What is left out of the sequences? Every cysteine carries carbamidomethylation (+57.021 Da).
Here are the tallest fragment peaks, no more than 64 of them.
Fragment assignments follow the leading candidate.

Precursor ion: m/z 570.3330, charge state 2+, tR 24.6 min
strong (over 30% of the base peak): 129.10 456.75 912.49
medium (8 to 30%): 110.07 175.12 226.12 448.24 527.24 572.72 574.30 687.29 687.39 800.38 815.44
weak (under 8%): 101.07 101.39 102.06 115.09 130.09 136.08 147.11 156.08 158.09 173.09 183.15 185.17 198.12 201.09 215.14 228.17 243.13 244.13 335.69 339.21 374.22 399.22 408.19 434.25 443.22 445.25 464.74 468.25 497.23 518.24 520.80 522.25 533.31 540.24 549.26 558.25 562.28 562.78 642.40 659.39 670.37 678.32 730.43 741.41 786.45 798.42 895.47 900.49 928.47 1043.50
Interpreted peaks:
* 175.12 = y1 +R
* 374.22 = y3 +AQ
* 445.25 = y4 +A
* 574.30 = y5 +E
* 687.39 = y6 +L
* 815.44 = y7 +Q
* 912.49 = y8 +P
* 456.75 = y8²⁺
* 520.80 = y9²⁺ +K
* 228.17 = b2 +VK
* 158.09 = y1-NH3
* 335.69 = y6-NH3²⁺
* 798.42 = y7-NH3
* 399.22 = y7-H2O²⁺
* 895.47 = y8-NH3
* 448.24 = y8-NH3²⁺
* 339.21 = b6-H2O²⁺
* 468.25 = int PQLE
* 101.07 = Q immonium
* 102.06 = E immonium
Best candidate: VKPQLEAAQR, probability 99%
Molecular formula: C49H86N16O15; Cleavages seen: 8 of 9; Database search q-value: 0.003; Protein match: Branched-chain-amino-acid aminotransferase (BAT21, A0A1D8PH42); Species: Candida albicans; Neutral mass: 1138.651 Da; Order not shown by the fragments: A8-Q9

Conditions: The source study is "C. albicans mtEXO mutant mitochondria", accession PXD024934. The sample was taken from Candida albicans. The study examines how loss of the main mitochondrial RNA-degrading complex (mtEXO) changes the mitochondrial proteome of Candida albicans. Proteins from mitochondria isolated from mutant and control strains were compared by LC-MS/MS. Sample conditions: material: isolated mitochondria; extract: FASP trypsin digest. Peptides were produced with trypsin as the protease. MS2 spectra: HCD, acquired on LTQ Orbitrap Elite.